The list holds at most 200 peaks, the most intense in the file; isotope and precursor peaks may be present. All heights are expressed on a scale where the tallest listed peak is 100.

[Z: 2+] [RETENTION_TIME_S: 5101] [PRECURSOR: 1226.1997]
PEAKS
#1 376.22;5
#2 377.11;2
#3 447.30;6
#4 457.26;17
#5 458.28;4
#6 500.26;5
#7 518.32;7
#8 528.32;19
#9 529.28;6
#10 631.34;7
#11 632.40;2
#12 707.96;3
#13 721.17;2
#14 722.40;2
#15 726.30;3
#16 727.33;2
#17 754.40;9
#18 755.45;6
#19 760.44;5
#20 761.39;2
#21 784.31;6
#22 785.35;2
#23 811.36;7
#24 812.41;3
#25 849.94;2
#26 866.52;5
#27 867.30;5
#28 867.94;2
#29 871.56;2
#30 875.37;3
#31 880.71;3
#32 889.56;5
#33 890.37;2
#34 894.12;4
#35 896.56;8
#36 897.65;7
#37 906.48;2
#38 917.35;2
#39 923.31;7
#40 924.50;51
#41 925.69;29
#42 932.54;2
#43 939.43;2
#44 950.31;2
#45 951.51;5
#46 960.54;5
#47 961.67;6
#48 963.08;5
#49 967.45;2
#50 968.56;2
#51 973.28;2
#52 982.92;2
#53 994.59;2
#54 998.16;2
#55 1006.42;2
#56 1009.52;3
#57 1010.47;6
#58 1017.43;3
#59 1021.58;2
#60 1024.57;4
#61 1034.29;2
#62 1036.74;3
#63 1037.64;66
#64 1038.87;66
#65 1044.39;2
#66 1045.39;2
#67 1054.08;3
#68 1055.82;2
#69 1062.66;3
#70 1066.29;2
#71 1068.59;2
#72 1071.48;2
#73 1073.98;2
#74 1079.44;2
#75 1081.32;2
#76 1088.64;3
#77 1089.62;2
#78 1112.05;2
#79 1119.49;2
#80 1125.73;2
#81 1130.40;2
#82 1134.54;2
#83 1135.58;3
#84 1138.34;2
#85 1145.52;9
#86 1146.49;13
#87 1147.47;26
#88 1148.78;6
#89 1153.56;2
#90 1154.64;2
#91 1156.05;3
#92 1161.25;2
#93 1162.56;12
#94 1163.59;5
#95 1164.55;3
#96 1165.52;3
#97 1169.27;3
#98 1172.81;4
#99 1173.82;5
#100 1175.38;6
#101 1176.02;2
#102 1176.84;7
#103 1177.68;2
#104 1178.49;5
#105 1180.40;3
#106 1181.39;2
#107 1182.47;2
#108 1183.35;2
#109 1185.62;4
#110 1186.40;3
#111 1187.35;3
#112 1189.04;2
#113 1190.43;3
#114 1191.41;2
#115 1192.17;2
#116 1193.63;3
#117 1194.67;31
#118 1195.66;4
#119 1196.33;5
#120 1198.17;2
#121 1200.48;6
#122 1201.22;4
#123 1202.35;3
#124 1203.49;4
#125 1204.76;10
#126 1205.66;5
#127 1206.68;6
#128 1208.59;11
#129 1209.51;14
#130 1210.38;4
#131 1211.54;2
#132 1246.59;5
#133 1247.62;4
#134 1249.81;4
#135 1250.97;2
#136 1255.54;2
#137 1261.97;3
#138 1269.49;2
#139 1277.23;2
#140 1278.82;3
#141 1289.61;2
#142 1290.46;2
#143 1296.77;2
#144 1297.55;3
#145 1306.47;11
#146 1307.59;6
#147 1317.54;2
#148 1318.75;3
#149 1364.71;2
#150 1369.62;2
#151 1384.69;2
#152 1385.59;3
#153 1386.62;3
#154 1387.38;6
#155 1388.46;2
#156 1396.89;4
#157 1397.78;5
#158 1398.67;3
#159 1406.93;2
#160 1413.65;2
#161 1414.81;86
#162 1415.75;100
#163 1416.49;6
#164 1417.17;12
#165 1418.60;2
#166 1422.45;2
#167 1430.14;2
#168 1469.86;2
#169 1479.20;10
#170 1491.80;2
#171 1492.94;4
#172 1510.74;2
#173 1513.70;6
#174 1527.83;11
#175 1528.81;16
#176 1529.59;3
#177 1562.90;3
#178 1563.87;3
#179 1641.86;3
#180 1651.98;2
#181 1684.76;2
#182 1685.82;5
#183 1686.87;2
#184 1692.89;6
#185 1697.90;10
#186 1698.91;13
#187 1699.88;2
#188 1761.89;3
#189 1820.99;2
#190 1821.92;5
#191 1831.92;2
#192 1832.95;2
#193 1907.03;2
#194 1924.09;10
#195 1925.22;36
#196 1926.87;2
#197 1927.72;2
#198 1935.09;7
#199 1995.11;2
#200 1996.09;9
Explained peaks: y(1) = 376.22; y(2) = 447.30; y(3) = 518.32; y(4) = 631.34; y(5) = 760.44; y(6) = 889.56; y(7) = 960.54; y(8) = 1088.64; y(9) = 1145.52; y(10) = 1246.59; y(12) = 1414.81; y(13) = 1527.83; y(15) = 1697.90; y(17) = 1924.09; b(2) = 457.26; b(3) = 528.32; b(5) = 754.40; b(6) = 811.36; b(7) = 924.50; b(8) = 1037.64; b(13) = 1491.80; b(14) = 1562.90; b(16) = 1820.99; a(7) = 896.56; y(1) M+1 = 377.11; b(2) M+1 = 458.28; b(3) M+1 = 529.28; y(4) M+1 = 632.40; y(5) M+1 = 761.39; b(6) M+1 = 812.41; y(6) M+1 = 890.37; b(7) M+1 = 925.69; y(8) M+1 = 1089.62; y(10) M+1 = 1247.62; b(14) M+1 = 1563.87; y(15) M+1 = 1698.91
First choice: (tmt)-VQAPEGLIPATGQAEELAAK(tmt) (0.99)
PTMs: a TMT 6/10/11-plex tag on the N-terminus and a TMT 6/10/11-plex tag on K20; Chemical formula: C103[13C]8H185N25[15N]2O34; Matched intensity: 34%; Bond coverage: 16 of 19; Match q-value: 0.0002; Neutral mass: 2450.385 Da; Order not fixed by the main ion series: V1-Q2, P4-E5, P9-A10

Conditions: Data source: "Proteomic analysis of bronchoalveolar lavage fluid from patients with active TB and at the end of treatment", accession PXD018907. In terms of species, the sample is from Homo sapiens. The sample: material: bronchoalveolar lavage fluid supernatant; mixed groups: active TB pretreatment and end of treatment in one TMT set; extract: albumin and IgG depleted, C18 StageTip fractionated peptides; fraction: fraction 3. The protease used was trypsin. For these measurements the instrument was Orbitrap Fusion Lumos and fragmentation was done by CID. Low-resolution MS/MS; allow 0.5 m/z on fragment masses.